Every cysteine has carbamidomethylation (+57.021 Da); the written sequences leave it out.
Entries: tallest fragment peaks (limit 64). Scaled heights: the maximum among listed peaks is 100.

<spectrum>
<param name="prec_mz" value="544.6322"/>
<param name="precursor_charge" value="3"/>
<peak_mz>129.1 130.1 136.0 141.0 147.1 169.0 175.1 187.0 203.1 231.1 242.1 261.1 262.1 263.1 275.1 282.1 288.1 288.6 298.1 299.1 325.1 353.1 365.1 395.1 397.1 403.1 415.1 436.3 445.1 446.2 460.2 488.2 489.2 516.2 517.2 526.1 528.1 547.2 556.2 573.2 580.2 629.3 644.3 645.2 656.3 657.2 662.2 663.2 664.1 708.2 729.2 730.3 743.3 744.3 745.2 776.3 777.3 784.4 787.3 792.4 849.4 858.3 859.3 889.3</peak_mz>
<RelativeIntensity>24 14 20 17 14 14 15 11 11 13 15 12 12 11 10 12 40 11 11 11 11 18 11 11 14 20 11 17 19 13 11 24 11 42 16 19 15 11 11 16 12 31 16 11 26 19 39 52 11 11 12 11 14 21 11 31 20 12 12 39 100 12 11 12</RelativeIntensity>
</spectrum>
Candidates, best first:
#1 M[Oxidation]LAQLAVLNPEAFAK - very high, 99%
Theoretical neutral mass: 1630.8753 Da | Matched intensity: 23% | Cleavages seen: 10 of 14 | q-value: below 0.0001 | Protein's organism: Trichodesmium erythraeum | Neutral mass: 1630.875 Da
Fragment assignments:
129.1: y1-H2O
147.1: y1
261.1: b2
365.1: y3
436.3: y4
445.1: y8²⁺
460.2: b4
547.2: y5-H2O
556.2: b5-NH3
573.2: b5
644.3: b6
662.2: y6
743.3: b7 or b14²⁺
776.3: y7
777.3: y7+i

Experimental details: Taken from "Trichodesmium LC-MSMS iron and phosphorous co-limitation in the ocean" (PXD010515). The sample was prepared from Trichodesmium erythraeum IMS101. Recorded for this sample: strain: IMS101. Protein cleavage by trypsin. These spectra were measured on Orbitrap Fusion. MS2 resolution: low (0.5 m/z tolerance).